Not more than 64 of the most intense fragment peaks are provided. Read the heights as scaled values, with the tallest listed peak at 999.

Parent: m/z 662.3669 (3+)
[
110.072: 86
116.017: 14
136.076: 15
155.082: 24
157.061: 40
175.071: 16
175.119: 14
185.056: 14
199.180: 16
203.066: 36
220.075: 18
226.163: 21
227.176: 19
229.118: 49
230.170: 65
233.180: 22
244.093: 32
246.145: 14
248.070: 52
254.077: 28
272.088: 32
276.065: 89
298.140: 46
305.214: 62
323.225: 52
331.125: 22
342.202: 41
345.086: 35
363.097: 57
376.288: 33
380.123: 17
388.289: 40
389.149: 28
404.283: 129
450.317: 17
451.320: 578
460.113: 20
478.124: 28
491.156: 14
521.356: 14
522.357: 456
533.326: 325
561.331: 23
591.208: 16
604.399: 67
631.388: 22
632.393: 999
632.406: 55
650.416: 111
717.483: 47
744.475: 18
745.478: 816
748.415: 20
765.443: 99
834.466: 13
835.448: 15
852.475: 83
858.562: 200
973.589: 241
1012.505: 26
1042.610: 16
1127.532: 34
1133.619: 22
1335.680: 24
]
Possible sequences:
1) [TMTpro]-VEVILDC[Carbamidomethyl]SDQAK[TMTpro]	99%
Formula: C73[13C]14H147N17[15N]4O28S; Theoretical neutral mass: 1984.0796 Da; Backbone bonds with an ion: 11 of 11; From protein: Synaptopodin-2 (SYNPO2, A0A9F2R280); Species: Python bivittatus; Observed mass: 1984.079 Da; Order not shown by the fragments: none
Fragment annotation: {"632.393": "b3", "745.478": "b4", "451.320": "y1", "522.357": "y2", "533.326": "b2", "973.589": "b6", "858.562": "b5", "404.283": "b1", "650.416": "y3", "765.443": "y4", "276.065": "int DC[Carbamidomethyl]", "852.475": "y5", "604.399": "a3", "305.214": "intact tag", "363.097": "int DC[Carbamidomethyl]S", "632.406": "y3-H2O", "248.070": "int C[Carbamidomethyl]S", "229.118": "int EV", "717.483": "a4", "342.202": "int EVI", "203.066": "int SD", "345.086": "int DC[Carbamidomethyl]S-H2O", "1127.532": "y7", "376.288": "a1", "244.093": "int DQ", "478.124": "int DC[Carbamidomethyl]SD", "389.149": "int LDC[Carbamidomethyl]", "1012.505": "y6", "1335.680": "b9", "331.125": "int SDQ", "1133.619": "b7", "226.163": "y1++", "748.415": "y4-NH3", "227.176": "int IL", "220.075": "int C[Carbamidomethyl]S-CO", "199.180": "int IL-CO", "175.071": "int SD-CO", "835.448": "y5-NH3", "185.056": "int SD-H2O", "491.156": "int C[Carbamidomethyl]SDQ", "834.466": "y5-H2O"}

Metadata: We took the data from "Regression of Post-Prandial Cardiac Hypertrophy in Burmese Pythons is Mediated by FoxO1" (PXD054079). Source species: Python bivittatus. Experimental condition: material: heart ventricle tissue; mixed: pooled feeding timepoints (TMT multiplex). The digesting enzyme was trypsin. The mass spectrometer used for acquisition was Q Exactive HF-X. Note that fragments of known charge are reported as if singly charged.